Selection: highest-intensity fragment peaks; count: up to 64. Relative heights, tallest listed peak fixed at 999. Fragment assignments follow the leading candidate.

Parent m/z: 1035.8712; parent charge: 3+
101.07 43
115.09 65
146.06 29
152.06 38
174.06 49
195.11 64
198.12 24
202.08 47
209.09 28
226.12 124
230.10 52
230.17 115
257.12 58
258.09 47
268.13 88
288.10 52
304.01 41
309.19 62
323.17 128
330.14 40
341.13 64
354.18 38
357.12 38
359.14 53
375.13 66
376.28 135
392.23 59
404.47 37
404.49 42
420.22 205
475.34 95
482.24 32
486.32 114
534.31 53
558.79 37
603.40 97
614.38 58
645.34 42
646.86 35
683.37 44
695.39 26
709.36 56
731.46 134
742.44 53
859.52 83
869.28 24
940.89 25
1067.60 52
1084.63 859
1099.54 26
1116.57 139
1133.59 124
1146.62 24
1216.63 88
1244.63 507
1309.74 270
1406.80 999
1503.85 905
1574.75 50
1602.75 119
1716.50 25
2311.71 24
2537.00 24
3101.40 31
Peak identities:
ion	m/z
y1	376.28
y2	475.34
y3	603.40
y4	731.46
y5	859.52
y7	1084.63
y9	1309.74
y10	1406.80
y11	1503.85
b1	174.06
b2	288.10
b3	375.13
b7	1116.57
b7++	558.79
b8	1244.63
b11	1602.75
y7-NH3	1067.60
y7-NH3++	534.31
y9-NH3++	646.86
y10-NH3++	695.39
b3-H2O	357.12
b7-NH3	1099.54
a1	146.06
a8	1216.63
int. PP	195.11
int. QP-CO	198.12
int. NS	202.08
int. QP	226.12
int. PC[Carbamidomethyl]-CO	230.10
int. QQ	257.12
int. PC[Carbamidomethyl]	258.09
int. PPQ	323.17
int. NSQ	330.14
int. PC[Carbamidomethyl]T-H2O	341.13
int. QPQ	354.18
int. PC[Carbamidomethyl]T	359.14
int. PPPQ	420.22
int. QPQQ	482.24
int. QK[TMT6plex]	486.32
int. QQK[TMT6plex]	614.38
int. PPPQPQ	645.34
int. PQQQQV	709.36
int. QQQK[TMT6plex]	742.44
imm Q	101.07
tag ion	230.17
Possible identities:
1. [Acetyl]-MNSQQQK[TMT6plex]QPC[Carbamidomethyl]TPPPQPQQQQVK[TMT6plex] - 99%
Chemical formula: C126[13C]8H219N37[15N]2O41S2 | Explained intensity: 88% | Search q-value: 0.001 | Protein match: Cornifin-A (SPRR1A, P35321) | Location: 1-22 | Order not fixed by the main ion series: Q4-K7, P9-T11, P14-Q15, P16-Q17

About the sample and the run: The origin of the sample is Homo sapiens. Recorded for this sample: material: esophageal biopsy; multiplexed: Barrett's esophagus, paired adjacent normal and non-Barrett's control biopsies. Cleaved with trypsin. Data were collected on Q Exactive HF-X. Fragments with a clear isotope pattern were recalculated as singly charged ions.